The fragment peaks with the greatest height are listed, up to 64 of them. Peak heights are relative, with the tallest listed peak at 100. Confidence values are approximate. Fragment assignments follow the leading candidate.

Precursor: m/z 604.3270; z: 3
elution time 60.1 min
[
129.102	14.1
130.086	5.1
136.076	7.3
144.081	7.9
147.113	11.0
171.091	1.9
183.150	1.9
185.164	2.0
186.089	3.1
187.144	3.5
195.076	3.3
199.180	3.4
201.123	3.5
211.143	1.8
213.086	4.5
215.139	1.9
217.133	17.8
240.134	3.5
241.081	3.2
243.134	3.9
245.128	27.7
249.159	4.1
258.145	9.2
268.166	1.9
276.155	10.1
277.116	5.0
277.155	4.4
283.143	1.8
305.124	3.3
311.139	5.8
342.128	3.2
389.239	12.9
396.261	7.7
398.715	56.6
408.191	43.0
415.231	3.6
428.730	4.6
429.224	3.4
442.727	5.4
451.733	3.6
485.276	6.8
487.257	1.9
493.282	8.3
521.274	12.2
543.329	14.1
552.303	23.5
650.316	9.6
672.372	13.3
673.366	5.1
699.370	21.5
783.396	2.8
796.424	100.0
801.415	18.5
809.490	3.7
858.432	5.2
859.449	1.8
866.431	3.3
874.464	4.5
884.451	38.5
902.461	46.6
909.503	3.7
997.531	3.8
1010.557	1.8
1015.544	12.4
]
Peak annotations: 147.113 (y_1 +K) | 276.155 (y_2 +E) | 389.239 (y_3 +I) | 552.303 (y_4 +Y) | 699.370 (y_5 +F) | 796.424 (y_6 +P) | 398.715 (y_6²⁺) | 909.503 (y_7 +L) | 1010.557 (y_8 +T) | 396.261 (b_4) | 543.329 (b_5 +F) | 672.372 (b_6 +E) | 801.415 (b_7 +E) | 902.461 (b_8 +T) | 451.733 (b_8²⁺) | 1015.544 (b_9 +L) | 129.102 (y_1-H2O) | 130.086 (y_1-NH3) | 258.145 (y_2-H2O) | 884.451 (b_8-H2O) | 442.727 (b_8-H2O²⁺) | 997.531 (b_9-H2O) | 874.464 (a_8) | 183.150 (internal PL-CO) | 187.144 (internal TL-CO) | 211.143 (internal PL) | 215.139 (internal TL) | 217.133 (internal PF-CO) | 243.134 (internal IE) | 245.128 (internal PF) | 249.159 (internal YI-CO) | 268.166 (internal GPL) | 277.116 (internal FE) | 277.155 (internal YI) | 283.143 (internal FY-CO) | 311.139 (internal FY) | 408.191 (internal PFY) | 415.231 (internal GPLF) | 487.257 (internal PLFE) | 521.274 (internal LPFY) | 650.316 (internal PFYIE) | 136.076 (immonium Y)
Best match: KGPLFEETLPFYIEK
How sure: 99%
Mods: none; Formula: C88H131N17O24; Monoisotopic mass: 1809.9553 Da; Intensity explained: 87%; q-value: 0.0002; Neutral mass: 1809.959 Da; Order not fixed by the main ion series: K1-L4

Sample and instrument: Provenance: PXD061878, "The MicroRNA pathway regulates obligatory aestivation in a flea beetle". Species sampled: Psylliodes chrysocephalus. Sample details: material: whole body, adult females (pool of 4). Digest: trypsin. The instrument was Q Exactive, and the fragmentation method was HCD.